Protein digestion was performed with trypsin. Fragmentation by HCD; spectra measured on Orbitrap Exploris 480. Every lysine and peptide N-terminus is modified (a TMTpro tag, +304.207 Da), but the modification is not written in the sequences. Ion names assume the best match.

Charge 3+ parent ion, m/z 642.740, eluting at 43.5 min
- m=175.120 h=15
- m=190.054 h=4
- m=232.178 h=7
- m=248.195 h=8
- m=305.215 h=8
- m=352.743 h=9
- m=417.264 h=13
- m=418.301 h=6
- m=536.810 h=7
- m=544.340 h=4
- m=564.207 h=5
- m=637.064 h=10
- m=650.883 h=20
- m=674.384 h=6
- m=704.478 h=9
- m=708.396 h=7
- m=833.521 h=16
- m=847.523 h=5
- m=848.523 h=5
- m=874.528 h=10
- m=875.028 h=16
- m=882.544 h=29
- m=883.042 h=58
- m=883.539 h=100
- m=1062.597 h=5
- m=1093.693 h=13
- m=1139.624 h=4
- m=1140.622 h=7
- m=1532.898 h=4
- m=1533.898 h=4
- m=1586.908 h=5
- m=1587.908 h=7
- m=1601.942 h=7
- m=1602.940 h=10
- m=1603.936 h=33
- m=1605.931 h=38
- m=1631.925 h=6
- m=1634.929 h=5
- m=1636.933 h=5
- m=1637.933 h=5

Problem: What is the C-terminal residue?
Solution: R, arginine.

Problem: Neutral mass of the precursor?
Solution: The m/z less the proton mass (1.00728), all multiplied by 3, is 1925.198 Da.

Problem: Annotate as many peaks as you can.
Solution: y1 +R (175.120); y3 +PK (704.478); y3^2+ (352.743); y4 +E (833.521); y4^2+ (417.264); b1 +L (418.301); b5 (1093.693); parent-17^3+ (637.064); tag ion (305.215)

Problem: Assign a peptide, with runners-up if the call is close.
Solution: LAKGDEPKR
Match confidence: 98%
Other possibilities: none found

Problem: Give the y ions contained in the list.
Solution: y1, y3 and y4.

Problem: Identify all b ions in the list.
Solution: b1 and b5.

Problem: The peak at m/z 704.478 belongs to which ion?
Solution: The m/z 704.478 peak is y3, meaning the last 3 residues (PKR), charge 1+.

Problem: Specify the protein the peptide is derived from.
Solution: Histone H1.0 (H1-0, P10922), residues 95 to 103; the same sequence is also encoded elsewhere (other genes: 1).